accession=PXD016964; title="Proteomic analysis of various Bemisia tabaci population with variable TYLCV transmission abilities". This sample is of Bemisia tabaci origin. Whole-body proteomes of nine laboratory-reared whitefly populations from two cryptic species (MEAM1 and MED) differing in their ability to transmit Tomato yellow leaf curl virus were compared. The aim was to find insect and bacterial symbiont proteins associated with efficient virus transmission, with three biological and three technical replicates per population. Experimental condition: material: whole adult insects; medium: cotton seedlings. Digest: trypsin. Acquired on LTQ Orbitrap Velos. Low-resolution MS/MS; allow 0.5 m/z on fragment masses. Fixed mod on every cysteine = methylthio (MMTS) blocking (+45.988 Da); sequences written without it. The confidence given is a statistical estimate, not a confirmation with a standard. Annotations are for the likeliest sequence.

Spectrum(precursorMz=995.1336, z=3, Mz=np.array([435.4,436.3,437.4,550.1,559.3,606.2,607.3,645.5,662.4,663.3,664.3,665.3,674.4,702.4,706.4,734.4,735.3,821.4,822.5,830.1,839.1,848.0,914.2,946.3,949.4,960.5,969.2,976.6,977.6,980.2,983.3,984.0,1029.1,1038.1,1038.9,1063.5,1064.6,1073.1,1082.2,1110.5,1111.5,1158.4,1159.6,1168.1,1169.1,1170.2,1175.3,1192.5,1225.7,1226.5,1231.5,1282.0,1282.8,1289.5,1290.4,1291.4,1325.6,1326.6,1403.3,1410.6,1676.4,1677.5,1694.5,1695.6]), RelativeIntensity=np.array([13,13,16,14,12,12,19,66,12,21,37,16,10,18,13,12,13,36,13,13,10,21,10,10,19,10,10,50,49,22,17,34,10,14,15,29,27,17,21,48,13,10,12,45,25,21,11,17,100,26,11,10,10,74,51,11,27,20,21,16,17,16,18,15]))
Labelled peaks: {"559.3": "y5", "706.4": "y6 +F", "821.4": "y7 +D", "949.4": "y8 +Q", "1063.5": "y9 +N", "1192.5": "y10 +E", "1289.5": "y11 +P", "645.5": "y11 2+", "702.4": "y12 2+ +N", "976.6": "y16 2+", "1110.5": "y19 2+ +GPI", "1168.1": "y20 2+ +D", "1225.7": "y21 2+ +D", "1282.0": "y22 2+ +I", "1325.6": "y23 2+ +S", "1694.5": "b15", "848.0": "b15 2+", "1073.1": "b19-H2O 2+ or y18-H2O 2+", "1082.2": "y18 2+ or b19 2+", "822.5": "y7 M+1", "1290.4": "y11 M+1", "1695.6": "b15 M+1"}
Interpretation: EGFSIDDGPIREYTNPENQDFLDAIK (confidence 99%)
Calculated monoisotopic mass: 2982.3883 Da
Precursor error: -3.1 ppm
Intensity explained: 51%
Precursor neutral mass: 2982.379 Da
Residues the ladder does not order: E1-F3, G8-I10, R11-T14, L22-K26